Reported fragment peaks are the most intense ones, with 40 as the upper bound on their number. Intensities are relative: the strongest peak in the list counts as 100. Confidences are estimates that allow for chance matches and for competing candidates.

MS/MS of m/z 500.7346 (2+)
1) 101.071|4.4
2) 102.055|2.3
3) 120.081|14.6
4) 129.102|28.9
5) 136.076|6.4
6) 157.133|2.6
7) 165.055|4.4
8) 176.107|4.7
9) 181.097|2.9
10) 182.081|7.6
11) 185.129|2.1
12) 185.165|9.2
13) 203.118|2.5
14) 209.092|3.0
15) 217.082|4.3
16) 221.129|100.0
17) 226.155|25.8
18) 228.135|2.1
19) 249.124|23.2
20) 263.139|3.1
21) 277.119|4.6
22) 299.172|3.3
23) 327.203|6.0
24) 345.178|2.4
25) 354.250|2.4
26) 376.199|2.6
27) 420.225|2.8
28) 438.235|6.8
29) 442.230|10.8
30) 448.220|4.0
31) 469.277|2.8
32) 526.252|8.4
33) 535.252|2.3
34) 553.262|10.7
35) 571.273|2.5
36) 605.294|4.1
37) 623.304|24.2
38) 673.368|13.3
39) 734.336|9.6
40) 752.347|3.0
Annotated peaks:
ion	m/z
y1 +Y	182.08
y4 +KTD	526.25
y5 +P	623.30
y6 +E	752.35
b2 +TF	249.12
y5-H2O	605.29
y6-H2O	734.34
a2	221.13
int(TD)	217.08
int(PK)	226.16
int(FE)	277.12
int(PKT)	327.20
int(KTD)	345.18
int(PKTD)	442.23
E immonium	102.06
F immonium	120.08
Y immonium	136.08
Rank 1: TFEPKTDY
Estimated confidence: 99%
Precursor error: -0.3 ppm; Bonds covered: 4 of 7; Protein: Vitellogenin-2 (vit-2, P05690); Residues: 23-30

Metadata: The sample comes from Caenorhabditis elegans. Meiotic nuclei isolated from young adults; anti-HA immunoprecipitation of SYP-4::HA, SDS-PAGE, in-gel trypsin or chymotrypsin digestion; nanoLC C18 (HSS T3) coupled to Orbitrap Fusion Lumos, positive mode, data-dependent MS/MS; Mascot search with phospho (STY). Sample conditions: strain: syp-4::ha(ie29); gfp::cosa-1(meIs8); genotype: HA-tagged SYP-4, GFP-tagged COSA-1; material: meiotic nuclei from germline; time: young adult (48 hours after L1); medium: peptone-enriched nematode growth medium with E. coli OP50; treatment: bait: anti-HA antibody (SYP-4::HA); extract: anti-HA immunoprecipitation, in-gel digestion. Protease: chymotrypsin.